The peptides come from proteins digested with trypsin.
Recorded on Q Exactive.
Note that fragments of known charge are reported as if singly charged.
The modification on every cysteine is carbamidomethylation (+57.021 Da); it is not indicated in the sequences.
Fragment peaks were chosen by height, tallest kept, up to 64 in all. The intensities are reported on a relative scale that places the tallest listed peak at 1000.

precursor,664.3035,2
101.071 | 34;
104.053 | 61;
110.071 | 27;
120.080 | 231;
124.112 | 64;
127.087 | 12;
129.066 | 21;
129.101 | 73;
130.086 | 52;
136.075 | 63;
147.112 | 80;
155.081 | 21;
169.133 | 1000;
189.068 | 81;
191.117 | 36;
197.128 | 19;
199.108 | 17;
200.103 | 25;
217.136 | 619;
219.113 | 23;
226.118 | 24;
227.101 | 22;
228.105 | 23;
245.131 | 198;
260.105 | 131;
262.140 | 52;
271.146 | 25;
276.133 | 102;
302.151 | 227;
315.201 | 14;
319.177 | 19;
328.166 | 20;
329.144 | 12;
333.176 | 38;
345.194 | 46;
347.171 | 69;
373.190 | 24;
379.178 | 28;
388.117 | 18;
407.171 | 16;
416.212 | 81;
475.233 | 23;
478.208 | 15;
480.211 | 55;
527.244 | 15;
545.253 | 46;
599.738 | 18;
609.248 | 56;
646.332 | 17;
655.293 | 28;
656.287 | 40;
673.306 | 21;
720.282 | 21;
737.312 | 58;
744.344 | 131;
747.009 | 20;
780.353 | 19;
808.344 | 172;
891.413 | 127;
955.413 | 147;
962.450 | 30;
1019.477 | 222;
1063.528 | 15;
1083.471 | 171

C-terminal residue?
Lysine, written K.

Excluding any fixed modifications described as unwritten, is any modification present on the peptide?
Yes. On the peptide: oxidation on M9.

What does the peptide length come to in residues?
Number of residues: 12.

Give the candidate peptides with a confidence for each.
- LMGAFAQEM(ox)ADK - confident, 99%

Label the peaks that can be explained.
101.071 Imm-Q; 104.053 Imm-M; 120.080 Imm-F; 129.066 int GA; 129.101 y1-H2O; 130.086 y1-NH3; 147.112 y1; 189.068 int MG; 191.117 int AF-CO; 200.103 int AQ; 217.136 a2; 219.113 int AF; 245.131 b2; 260.105 int MGA; 262.140 y2; 276.133 int GAF; 302.151 b3; 329.144 int AQE; 333.176 y3; 345.194 a4; 347.171 int FAQ; 373.190 b4; 407.171 int MGAF; 416.212 y4-CH4SO; 478.208 y8²⁺; 480.211 y4; 545.253 y5-CH4SO; 609.248 y5; 655.293 prec-H2O²⁺; 720.282 y6-NH3; 737.312 y6; 744.344 y7-CH4SO; 808.344 y7; 891.413 y8-CH4SO; 955.413 y8; 962.450 y9-CH4SO; 1019.477 y10-CH4SO; 1083.471 y10

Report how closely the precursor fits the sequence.
The calculated m/z is 664.3047, so the error is -1.8 ppm.

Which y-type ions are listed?
y1, y2, y3, y4, y5, y6, y7, y8 and y10.

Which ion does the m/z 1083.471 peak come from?
At m/z 1083.471 the ion is y10, which denotes the last 10 residues (GAFAQEMADK), charge 1+.